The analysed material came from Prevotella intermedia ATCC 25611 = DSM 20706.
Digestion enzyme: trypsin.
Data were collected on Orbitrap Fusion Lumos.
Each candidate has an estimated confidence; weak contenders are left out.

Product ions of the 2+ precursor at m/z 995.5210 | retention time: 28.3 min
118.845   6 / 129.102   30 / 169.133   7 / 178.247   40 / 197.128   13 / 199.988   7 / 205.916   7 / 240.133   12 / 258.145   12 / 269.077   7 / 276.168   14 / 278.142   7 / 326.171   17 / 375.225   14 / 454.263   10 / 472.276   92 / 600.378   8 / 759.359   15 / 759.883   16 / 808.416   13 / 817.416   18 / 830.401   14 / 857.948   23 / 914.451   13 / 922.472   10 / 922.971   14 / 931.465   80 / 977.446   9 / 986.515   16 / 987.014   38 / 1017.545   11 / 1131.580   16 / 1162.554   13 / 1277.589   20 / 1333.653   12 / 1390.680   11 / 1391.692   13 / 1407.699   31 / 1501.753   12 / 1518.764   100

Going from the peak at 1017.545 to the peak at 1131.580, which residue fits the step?
Observed difference: 114.035. Matching residue: asparagine (N). Residue mass: 114.043.

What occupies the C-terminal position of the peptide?
Lysine (K).

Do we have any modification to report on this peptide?
Yes. To be listed: oxidation on W10.

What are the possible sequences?
1. LKDLEFRDNW[+15.9949]GKPVEK, probable, 85%

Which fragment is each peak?
1518.764 -> b12+ | 472.276 -> y4+ | 987.014 -> p-NH3++ | 129.102 -> y1-H2O+ | 857.948 -> b14++ | 817.416 -> y13++ | 326.171 -> PVE internal | 1131.580 -> b9+ | 986.515 -> p-H2O++ | 759.883 -> b12++ | 375.225 -> y3+ | 922.971 -> b15++ isotope | 1391.692 -> y11+ | 197.128 -> PV internal | 808.416 -> b13++ | 1501.753 -> b12-NH3+ | 1333.653 -> b10+ | 258.145 -> y2-H2O+ | 1017.545 -> b8+ | 1390.680 -> b11+ | 922.472 -> b15++ | 454.263 -> y4-H2O+ | 600.378 -> y5+ | 169.133 -> PV-CO internal

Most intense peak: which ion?
m/z 1518.764 is assigned as b12+, that is, the first 12 residues (LKDLEFRDNWGK), charge 1+.

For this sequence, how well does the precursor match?
The computed m/z is 995.5233; the error is therefore -2.3 ppm.